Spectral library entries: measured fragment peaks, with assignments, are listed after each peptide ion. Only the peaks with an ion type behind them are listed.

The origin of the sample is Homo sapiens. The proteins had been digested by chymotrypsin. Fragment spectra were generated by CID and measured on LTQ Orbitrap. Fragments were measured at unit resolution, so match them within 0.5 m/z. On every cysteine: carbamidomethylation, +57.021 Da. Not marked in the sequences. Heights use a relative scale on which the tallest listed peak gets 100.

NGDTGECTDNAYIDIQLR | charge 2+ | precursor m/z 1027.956
416.4 25 y3
529.4 45 y4
644.3 100 y5
645.4 18 y5 M+1
757.5 53 y6
758.5 15 y6 M+1
885.1 14 y15++
920.5 90 y7
921.4 24 y7 M+1
950.3 15 b9
971.0 10 y17++
991.5 35 y8
992.4 11 y8 M+1
1105.5 32 y9
1106.6 11 y9 M+1
1118.4 17 b11-NH3
1135.2 12 b11
1220.5 27 y10
1221.7 13 y10 M+1
1280.5 9 b12-H2O
1281.4 17 b12-NH3
1298.3 11 b12
1321.7 22 y11
1322.7 12 y11 M+1
1394.5 17 b13-NH3
1411.5 16 b13
1481.6 32 y12
1482.7 24 y12 M+1
1639.5 16 b15
1640.6 11 b15 M+1
1667.7 14 y14
1668.8 9 y14 M+1
Posterior probability: 99%

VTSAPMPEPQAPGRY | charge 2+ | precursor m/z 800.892
341.2 7 b4-H2O
394.6 5 y7++
492.2 68 y4
493.4 13 y4 M+1
507.7 13 y9++
563.3 20 y5
564.2 5 y5 M+1
569.3 9 b6-H2O
587.2 5 b6
622.0 59 y11++
657.5 23 y12++
691.8 12 y13-H2O++
700.8 8 y13++
710.5 10 b14++
1014.5 100 y9
1015.5 44 y9 M+1
1020.4 3 b10-H2O
1038.3 11 b10
1039.4 6 b10 M+1
1091.4 10 b11-H2O
1109.5 34 b11
1110.6 15 b11 M+1
1145.4 6 y10
1242.5 62 y11
1243.5 35 y11 M+1
Posterior probability: 99%